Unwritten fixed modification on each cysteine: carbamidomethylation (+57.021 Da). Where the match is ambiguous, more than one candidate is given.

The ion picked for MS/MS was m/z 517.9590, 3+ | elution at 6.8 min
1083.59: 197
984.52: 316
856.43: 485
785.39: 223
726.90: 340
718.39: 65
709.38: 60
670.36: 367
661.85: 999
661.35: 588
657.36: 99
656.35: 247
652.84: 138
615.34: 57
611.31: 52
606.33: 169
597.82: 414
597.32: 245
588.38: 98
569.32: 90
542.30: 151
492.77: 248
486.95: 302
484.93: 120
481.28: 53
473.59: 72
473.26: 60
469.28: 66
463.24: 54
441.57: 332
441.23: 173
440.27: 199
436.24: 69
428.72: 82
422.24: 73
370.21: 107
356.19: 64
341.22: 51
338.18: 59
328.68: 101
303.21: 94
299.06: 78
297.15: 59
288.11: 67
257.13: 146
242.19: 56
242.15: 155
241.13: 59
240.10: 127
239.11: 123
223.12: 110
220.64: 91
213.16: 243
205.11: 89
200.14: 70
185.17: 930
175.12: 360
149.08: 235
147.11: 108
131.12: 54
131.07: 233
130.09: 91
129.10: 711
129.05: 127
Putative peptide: VLQQVKAESEHKR (very high, 99%)
Modified residues: none | Elemental formula: C66H114N22O21 | Mass error: +1.5 ppm | Explained intensity: 66% | Backbone bonds with an ion: 12 of 12 | Protein's organism: Mus musculus
Fragment matches:
1083.59: 197 y(9)
984.52: 316 y(8)
856.43: 485 y(7)
785.39: 223 y(6)
726.90: 340 y(12)^2
718.39: 65 y(12)-NH3^2
709.38: 60 unassigned
670.36: 367 y(11)^2
661.85: 999 y(11)-NH3^2
661.35: 588 y(11)-H2O^2
657.36: 99 unassigned
656.35: 247 y(5)
652.84: 138 unassigned
615.34: 57 unassigned
611.31: 52 unassigned
606.33: 169 y(10)^2
597.82: 414 y(10)-NH3^2
597.32: 245 y(10)-H2O^2
588.38: 98 unassigned
569.32: 90 y(4)
542.30: 151 y(9)^2
492.77: 248 y(8)^2
486.95: 302 unassigned
484.93: 120 y(12)^3
481.28: 53 unassigned
473.59: 72 unassigned
473.26: 60 unassigned
469.28: 66 b(4)
463.24: 54 unassigned
441.57: 332 unassigned
441.23: 173 unassigned
440.27: 199 y(3)
436.24: 69 unassigned
428.72: 82 y(7)^2
422.24: 73 unassigned
370.21: 107 int. LQQ
356.19: 64 int. QQV
341.22: 51 b(3)
338.18: 59 unassigned
328.68: 101 y(5)^2
303.21: 94 y(2)
299.06: 78 unassigned
297.15: 59 unassigned
288.11: 67 unassigned
257.13: 146 int. QQ
242.19: 56 unassigned
242.15: 155 int. LQ
241.13: 59 unassigned
240.10: 127 unassigned
239.11: 123 unassigned
223.12: 110 unassigned
220.64: 91 y(3)^2
213.16: 243 b(2)
205.11: 89 unassigned
200.14: 70 int. KA
185.17: 930 a(2)
175.12: 360 y(1)
149.08: 235 unassigned
147.11: 108 unassigned
131.12: 54 unassigned
131.07: 233 unassigned
130.09: 91 unassigned
129.10: 711 unassigned
129.05: 127 unassigned

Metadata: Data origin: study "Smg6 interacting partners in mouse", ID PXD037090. The sample was obtained from Mus musculus. The sample: material: testis lysate; treatment: immunoprecipitation with anti-SMG7. The protease used was trypsin. Precursors were fragmented using HCD; instrument: LTQ Orbitrap Elite.